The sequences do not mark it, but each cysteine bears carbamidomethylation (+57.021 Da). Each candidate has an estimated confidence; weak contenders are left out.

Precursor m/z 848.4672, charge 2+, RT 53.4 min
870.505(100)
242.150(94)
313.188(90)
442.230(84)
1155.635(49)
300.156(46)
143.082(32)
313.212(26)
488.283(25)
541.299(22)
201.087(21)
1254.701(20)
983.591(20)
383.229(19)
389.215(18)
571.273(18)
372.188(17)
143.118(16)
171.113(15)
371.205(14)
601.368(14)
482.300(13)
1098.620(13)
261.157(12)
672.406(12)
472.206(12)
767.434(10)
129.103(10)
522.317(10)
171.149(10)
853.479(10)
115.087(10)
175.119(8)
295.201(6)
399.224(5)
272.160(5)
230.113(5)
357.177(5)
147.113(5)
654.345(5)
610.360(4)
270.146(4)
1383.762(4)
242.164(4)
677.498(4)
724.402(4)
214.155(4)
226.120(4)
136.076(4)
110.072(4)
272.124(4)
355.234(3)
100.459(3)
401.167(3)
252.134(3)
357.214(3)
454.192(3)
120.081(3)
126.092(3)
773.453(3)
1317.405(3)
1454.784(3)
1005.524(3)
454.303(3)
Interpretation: (carb)-VVAEVGDIPTALVQNK [probable]
Chemical formula: C74H126N20O25 | Theoretical neutral mass: 1694.9203 Da | Intensity explained: 84% | Bonds covered: 15 of 15 | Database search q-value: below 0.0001 | Source protein: Ras-related protein Rab-23 (Rab23, P35288)
Ions assigned: {"y8": 870.51, "b2": 242.15, "b3": 313.19, "b4": 442.23, "y11": 1155.64, "internal VAE": 300.16, "b1": 143.08, "y4": 488.28, "b5": 541.30, "internal AE": 201.09, "y12": 1254.70, "y9": 983.59, "internal IPTA": 383.23, "y3": 389.22, "y3-17": 372.19, "internal VA-28": 143.12, "internal VA": 171.11, "y3-18": 371.21, "y5": 601.37, "internal PTALV": 482.30, "y10": 1098.62, "y2": 261.16, "y6": 672.41, "y1-18": 129.10, "y8-17": 853.48, "a1": 115.09, "internal VAEV": 399.22, "internal AEVG": 357.18, "y1": 147.11, "internal PTALVQ": 610.36, "internal PTA": 270.15, "y13": 1383.76, "a2": 214.16, "internal VGD": 272.12, "internal EVGD": 401.17, "internal PTA-18": 252.13, "y7": 773.45, "y14": 1454.78}

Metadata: Taxonomy: Mus musculus. Biotinylated probe pulldowns from NIH3T3 cell lysates; on-bead reduction, alkylation and trypsin digestion; C18 stage-tip desalting; TMT6/TMT10 labelling or label-free; Orbitrap Eclipse with real-time search and Q Exactive HF. The proteins underwent trypsin digestion. Note that fragmentation was by HCD.